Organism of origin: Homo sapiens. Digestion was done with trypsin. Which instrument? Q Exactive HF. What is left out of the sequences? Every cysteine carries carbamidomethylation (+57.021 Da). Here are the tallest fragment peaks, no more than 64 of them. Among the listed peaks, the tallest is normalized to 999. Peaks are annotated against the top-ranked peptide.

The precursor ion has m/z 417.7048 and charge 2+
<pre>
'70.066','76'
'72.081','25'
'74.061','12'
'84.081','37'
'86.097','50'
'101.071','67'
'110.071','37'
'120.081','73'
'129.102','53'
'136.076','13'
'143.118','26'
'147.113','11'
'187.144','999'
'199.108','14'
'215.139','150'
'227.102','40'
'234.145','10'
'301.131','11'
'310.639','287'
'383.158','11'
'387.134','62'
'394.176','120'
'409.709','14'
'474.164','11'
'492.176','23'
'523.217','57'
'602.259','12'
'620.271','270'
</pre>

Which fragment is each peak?
147.11  y1 +K
234.15  y2 +S
394.18  y3 +C
523.22  y4 +E
620.27  y5 +P
310.64  y5++
215.14  b2 +TL
129.10  y1-H2O
602.26  y5-H2O
74.06  a1
187.14  a2
199.11  internal PE-CO
227.10  internal PE
387.13  internal PEC
474.16  internal PECS
70.07  P immonium
84.08  K-NH3 immonium
86.10  L/I immonium

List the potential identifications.
1) TLPECSK (99%)

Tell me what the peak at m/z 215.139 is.
You are looking at b2 at m/z 215.139, which corresponds to the first 2 residues (TL), charge 1+.